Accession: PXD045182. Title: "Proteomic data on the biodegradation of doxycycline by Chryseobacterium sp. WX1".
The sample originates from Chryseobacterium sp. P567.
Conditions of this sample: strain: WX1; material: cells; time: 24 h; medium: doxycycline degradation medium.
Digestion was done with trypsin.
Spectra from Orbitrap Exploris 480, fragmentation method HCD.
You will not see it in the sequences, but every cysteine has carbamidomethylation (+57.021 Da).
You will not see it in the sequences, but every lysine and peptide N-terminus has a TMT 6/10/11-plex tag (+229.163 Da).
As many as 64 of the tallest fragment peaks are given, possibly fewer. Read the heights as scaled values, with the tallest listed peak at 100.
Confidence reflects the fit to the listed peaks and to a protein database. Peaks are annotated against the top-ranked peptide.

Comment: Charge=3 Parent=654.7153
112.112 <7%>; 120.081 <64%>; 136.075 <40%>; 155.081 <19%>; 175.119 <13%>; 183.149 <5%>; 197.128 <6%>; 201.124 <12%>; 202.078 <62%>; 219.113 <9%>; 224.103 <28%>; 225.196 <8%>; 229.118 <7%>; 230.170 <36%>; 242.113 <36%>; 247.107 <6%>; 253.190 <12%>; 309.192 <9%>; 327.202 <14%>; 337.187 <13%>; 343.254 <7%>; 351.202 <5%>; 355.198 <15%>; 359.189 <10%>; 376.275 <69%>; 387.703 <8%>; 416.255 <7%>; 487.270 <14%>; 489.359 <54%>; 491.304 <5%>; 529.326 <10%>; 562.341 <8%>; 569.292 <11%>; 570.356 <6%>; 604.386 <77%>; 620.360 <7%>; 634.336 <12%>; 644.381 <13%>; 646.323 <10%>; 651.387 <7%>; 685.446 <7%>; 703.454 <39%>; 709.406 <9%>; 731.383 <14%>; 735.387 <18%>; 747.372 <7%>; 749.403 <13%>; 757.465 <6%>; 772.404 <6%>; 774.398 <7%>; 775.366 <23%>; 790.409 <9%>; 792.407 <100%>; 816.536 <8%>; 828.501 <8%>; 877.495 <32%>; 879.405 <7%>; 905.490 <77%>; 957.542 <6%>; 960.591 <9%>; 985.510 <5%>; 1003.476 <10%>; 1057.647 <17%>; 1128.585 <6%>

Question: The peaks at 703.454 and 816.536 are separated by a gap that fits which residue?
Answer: Gap: 113.082 | Match: leucine or isoleucine (L/I) | Residue mass: 113.084

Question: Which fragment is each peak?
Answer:
immonium F	120.08
int. PG	155.08
int. SL	201.12
int. PGS-H2O	224.10
int. DI	229.12
whole tag	230.17
int. PGS	242.11
int. IPGS	355.20
y1	376.28
b2	487.27
y2	489.36
y8²⁺	529.33
int. PGSLVD	569.29
y3	604.39
b3	634.34
y4-H2O	685.45
y4	703.45
b4	735.39
b5-H2O	774.40
b5	792.41
y5	816.54
a6	877.50
b6	905.49
y7	960.59
b7-NH3	985.51
y8	1057.65
b9-H2O	1128.59

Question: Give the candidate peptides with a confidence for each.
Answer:
1. EQFTGIPGSLVDIK [0.99]

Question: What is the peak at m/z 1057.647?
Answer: mz=1057.647; ion=y8; description=the last 8 residues (PGSLVDIK), charge 1+